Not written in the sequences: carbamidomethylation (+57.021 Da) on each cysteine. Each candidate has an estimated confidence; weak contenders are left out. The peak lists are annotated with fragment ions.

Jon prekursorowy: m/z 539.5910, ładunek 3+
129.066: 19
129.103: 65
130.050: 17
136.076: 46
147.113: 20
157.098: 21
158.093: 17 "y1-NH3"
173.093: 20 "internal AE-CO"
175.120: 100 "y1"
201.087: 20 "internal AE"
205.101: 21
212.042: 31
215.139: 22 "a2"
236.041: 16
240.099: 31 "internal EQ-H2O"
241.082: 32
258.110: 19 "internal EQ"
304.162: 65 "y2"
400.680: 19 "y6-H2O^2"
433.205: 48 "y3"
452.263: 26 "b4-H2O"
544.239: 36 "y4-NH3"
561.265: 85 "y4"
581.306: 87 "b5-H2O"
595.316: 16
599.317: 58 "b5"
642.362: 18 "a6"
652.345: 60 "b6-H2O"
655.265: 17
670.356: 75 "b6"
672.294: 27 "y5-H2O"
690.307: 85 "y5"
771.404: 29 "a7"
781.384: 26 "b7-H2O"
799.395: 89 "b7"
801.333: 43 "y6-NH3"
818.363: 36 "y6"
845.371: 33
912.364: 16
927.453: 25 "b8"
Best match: EIRAEAEQQ(deam)QQ(deam)ER
Certainty: 98%
Runners-up: none
Formula: C64H105N21O28; Calculated mass: 1615.7438 Da; Mass error: +4.6 ppm; Share of listed intensity explained: 76%; Bond coverage: 8 of 12; Protein: Phakinin (BFSP2, Q13515); Protein positions: 376-388; Precursor neutral mass: 1615.751 Da; Order not fixed by the main ion series: E1-E5

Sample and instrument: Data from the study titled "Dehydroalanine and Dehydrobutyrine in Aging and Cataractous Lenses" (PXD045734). The sample material stems from Homo sapiens. Sample conditions: material: lens fiber cells; extract: urea-insoluble fraction. The protease used was trypsin. Measured on Q Exactive (HCD).